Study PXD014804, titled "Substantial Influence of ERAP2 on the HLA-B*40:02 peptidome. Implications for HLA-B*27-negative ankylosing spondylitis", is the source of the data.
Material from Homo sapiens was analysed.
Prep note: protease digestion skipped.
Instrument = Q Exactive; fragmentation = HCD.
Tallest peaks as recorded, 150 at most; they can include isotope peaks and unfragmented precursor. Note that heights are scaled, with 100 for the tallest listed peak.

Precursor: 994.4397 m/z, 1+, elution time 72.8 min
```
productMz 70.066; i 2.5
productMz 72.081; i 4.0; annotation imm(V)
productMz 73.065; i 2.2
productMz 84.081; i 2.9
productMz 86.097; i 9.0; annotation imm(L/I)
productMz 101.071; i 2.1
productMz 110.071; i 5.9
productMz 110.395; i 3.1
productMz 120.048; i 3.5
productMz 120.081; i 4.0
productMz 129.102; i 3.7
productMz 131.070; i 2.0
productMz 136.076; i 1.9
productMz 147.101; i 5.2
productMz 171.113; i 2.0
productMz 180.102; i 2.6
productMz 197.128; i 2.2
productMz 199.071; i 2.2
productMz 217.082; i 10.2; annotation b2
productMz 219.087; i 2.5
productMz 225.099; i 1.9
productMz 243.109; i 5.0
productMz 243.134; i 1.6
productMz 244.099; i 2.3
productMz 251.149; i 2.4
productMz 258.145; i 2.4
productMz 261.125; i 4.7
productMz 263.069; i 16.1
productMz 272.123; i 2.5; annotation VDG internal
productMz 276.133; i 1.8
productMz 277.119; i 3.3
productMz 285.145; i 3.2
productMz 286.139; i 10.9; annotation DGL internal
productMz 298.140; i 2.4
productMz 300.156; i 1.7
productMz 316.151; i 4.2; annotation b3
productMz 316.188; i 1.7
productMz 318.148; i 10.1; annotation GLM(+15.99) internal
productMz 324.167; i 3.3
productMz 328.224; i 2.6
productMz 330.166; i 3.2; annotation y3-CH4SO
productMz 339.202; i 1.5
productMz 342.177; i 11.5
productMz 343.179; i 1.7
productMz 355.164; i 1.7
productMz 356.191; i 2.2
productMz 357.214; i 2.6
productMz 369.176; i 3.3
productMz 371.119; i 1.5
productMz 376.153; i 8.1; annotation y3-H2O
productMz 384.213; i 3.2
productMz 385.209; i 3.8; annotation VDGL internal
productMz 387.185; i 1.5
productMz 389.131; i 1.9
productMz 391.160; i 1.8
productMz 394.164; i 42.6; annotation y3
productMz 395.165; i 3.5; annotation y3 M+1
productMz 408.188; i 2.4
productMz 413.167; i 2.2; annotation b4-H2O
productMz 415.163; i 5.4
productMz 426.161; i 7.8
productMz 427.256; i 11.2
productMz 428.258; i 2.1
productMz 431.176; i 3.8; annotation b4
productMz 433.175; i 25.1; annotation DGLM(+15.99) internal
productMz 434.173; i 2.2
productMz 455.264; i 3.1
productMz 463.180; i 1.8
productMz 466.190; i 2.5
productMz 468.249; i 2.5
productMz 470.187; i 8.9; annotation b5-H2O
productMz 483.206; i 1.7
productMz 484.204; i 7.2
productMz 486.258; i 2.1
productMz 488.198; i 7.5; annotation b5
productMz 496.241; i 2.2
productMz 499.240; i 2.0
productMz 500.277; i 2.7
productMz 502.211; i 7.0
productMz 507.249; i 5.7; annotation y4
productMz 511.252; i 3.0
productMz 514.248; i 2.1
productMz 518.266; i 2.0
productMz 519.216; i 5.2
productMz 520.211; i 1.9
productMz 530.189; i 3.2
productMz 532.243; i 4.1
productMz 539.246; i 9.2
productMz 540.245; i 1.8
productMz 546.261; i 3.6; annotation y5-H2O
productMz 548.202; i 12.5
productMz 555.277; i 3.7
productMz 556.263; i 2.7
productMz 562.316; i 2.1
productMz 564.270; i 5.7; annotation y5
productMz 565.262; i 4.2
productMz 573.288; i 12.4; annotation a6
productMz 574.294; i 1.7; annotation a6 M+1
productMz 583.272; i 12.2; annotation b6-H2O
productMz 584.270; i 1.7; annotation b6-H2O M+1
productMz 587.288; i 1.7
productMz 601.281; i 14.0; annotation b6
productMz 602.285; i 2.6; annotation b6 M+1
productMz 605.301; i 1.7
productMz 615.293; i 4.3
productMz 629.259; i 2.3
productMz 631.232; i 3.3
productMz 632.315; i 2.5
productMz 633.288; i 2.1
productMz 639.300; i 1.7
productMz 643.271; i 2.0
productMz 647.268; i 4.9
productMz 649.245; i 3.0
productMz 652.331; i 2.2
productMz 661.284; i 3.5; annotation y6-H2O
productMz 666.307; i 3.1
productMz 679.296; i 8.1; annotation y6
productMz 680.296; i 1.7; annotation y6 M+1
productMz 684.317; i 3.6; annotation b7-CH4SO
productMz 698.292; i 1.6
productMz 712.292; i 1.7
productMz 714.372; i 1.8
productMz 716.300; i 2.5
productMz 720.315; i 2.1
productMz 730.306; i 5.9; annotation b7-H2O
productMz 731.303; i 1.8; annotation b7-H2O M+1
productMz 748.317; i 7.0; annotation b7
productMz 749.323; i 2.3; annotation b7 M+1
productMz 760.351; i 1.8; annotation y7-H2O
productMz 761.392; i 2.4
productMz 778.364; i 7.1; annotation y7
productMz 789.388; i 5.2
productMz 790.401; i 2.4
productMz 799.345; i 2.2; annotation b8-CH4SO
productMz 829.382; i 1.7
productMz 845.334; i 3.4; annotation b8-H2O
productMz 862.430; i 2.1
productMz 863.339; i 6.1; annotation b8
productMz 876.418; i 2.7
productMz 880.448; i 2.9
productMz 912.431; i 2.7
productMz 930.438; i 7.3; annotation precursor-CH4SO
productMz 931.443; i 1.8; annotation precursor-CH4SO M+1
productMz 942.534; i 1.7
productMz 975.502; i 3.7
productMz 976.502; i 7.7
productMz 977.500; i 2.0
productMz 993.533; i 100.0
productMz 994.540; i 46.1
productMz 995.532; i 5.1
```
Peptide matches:
1) SEVDGLM(+15.99)DL | confident
Calculated mass: 993.4325 Da
Precursor mass error: -0.1 ppm
Share of listed intensity explained: 36%
Protein: Dehydrodolichyl diphosphate synthase complex subunit DHDDS (DHDDS, Q86SQ9)
Organism: Homo sapiens